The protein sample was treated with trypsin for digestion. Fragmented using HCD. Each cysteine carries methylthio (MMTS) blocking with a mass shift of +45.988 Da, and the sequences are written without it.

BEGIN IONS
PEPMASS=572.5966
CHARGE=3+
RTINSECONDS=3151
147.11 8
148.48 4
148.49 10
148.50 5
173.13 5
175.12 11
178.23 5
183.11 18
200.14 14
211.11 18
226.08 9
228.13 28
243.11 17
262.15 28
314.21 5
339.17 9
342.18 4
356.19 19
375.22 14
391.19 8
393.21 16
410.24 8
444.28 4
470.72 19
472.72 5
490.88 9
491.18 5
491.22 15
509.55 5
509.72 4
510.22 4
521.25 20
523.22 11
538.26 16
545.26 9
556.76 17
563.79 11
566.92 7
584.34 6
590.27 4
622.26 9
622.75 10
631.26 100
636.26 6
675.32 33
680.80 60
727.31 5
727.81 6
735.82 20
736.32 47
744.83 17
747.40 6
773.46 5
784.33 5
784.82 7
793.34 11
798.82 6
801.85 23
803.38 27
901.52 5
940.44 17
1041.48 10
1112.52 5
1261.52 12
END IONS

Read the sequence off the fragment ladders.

Charge 3+ and m/z 572.5966 put the neutral mass of the precursor at 1714.768 Da.

Start at 19.018 (water plus a proton) and follow the y series from the C-terminus:
y1 175.12: +156.10 = R
y2 262.15: +87.03 = S
y3 391.19: +129.04 = E
y4 538.26: +147.07 = F
y5 675.32: +137.06 = H
y6 803.38: +128.06 = Q
y7 940.44: +137.06 = H
y8 1041.48: +101.04 = T
y9 1112.52: +71.04 = A
y10 1261.52: +149.00 = C(+45.99)
Final y -> MH+: 454.26 = residues left unassigned

b ladder (N-terminus first), start = proton (1.007):
b2 228.13: +227.12 = a gap that fits A + R, or L/I + N, or Q + V (order open)
b3 356.19: +128.06 = Q

Given the precursor mass, the b ion at 356.19 and the y ion at 1261.52 break bonds that are 99.07 apart: V

Together the steps give (227.12 Da)QVCATHQHFESR, with each open stretch written as its mass.

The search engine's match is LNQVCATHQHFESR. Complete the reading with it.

LN accounts for the 227.12 gap (calc. 227.127).
Peptide mass: 1714.767 Da (calculated).

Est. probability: 99%
Peak identities:
y1 175.12
a2 200.14
b2-NH3 211.11
b2 228.13
NQ internal 243.11
y2 262.15
b3-NH3 339.17
NQV internal 342.18
b3 356.19
y3 391.19
y7(2+) 470.72
y8(2+) 521.25
y4 538.26
y9(2+) 556.76
p-NH3(3+) 566.92
y10-H2O(2+) 622.26
y10-NH3(2+) 622.75
y10(2+) 631.26
y5 675.32
y11(2+) 680.80
y12-H2O(2+) 735.82
y12-NH3(2+) 736.32
y12(2+) 744.83
y13-NH3(2+) 793.34
y13(2+) 801.85
y6 803.38
y7 940.44
y8 1041.48
y9 1112.52
y10 1261.52